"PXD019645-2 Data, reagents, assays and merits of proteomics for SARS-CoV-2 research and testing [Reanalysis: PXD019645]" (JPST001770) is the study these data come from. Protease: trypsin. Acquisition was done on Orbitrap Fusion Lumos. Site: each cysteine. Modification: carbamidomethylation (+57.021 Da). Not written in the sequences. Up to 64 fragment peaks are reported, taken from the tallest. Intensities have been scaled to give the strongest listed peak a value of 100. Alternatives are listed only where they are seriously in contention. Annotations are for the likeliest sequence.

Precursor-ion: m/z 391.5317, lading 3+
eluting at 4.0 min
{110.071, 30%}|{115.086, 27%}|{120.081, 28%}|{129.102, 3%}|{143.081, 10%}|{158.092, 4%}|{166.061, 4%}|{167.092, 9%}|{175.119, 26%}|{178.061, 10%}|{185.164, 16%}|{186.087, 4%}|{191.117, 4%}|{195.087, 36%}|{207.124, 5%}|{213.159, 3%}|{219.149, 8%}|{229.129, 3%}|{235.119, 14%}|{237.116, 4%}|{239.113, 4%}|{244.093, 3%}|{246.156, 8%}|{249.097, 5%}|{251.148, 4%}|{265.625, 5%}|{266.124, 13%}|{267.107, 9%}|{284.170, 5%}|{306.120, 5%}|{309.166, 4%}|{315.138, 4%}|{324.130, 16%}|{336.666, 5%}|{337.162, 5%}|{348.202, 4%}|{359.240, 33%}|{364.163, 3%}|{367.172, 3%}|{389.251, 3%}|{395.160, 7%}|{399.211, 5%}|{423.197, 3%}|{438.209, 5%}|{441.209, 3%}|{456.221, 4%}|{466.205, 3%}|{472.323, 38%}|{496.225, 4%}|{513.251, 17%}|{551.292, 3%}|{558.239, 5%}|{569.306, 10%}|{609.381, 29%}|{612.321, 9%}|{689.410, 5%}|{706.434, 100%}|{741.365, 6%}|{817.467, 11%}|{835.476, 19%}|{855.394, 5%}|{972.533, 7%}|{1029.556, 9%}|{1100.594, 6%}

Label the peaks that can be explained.
- 110.071: imm. H
- 120.081: imm. F
- 158.092: y1-NH3
- 175.119: y1
- 219.149: a2
- 399.211: y3
- 438.209: int. VNSH
- 496.225: y4-NH3
- 513.251: y4
- 612.321: y5
- 741.365: y6

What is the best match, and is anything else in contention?
VFANEVNSHR (prob. 99%)

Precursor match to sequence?
Calculation gives m/z 391.5317, hence an error of -0.1 ppm.

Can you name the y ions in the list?
y1, y3, y4, y5 and y6.

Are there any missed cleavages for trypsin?
Zero.

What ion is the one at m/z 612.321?
The ion at m/z 612.321 is y5, corresponding to the last 5 residues (VNSHR), charge 1+.